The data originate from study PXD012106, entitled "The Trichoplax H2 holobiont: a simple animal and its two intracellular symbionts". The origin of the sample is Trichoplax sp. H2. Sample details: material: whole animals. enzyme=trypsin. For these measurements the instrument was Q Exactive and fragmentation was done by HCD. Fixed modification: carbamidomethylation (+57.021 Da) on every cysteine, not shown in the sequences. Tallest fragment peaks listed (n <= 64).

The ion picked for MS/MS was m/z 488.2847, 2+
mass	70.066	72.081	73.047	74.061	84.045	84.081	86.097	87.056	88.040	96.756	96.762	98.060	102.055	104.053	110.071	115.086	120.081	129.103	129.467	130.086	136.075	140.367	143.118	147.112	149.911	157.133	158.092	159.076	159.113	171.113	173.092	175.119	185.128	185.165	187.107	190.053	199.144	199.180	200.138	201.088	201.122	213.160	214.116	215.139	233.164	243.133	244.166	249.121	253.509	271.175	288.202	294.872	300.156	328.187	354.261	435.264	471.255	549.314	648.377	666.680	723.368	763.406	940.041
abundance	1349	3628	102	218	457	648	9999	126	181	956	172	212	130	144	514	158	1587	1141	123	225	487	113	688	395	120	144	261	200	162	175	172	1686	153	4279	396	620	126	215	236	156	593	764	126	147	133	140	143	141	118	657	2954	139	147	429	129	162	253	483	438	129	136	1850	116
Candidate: LVDVNIFR
Confidence: fairly high, 95%
Not ruled out: nothing close
Modifications: none | Error: -0.1 ppm | Matched intensity: 60% | Backbone bonds with an ion: 5 of 7 | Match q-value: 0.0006 | Stretches of unproven order: L1-V2, I6-F7
Marked peaks: {"y1+": 175.119, "y3+": 435.264, "y4+": 549.314, "y5+": 648.377, "y6+": 763.406, "b2+": 213.160, "b3+": 328.187, "y1-NH3+": 158.092, "a2+": 185.165, "imm V": 72.081, "imm L/I": 86.097, "imm N": 87.056, "imm D": 88.040, "imm F": 120.081}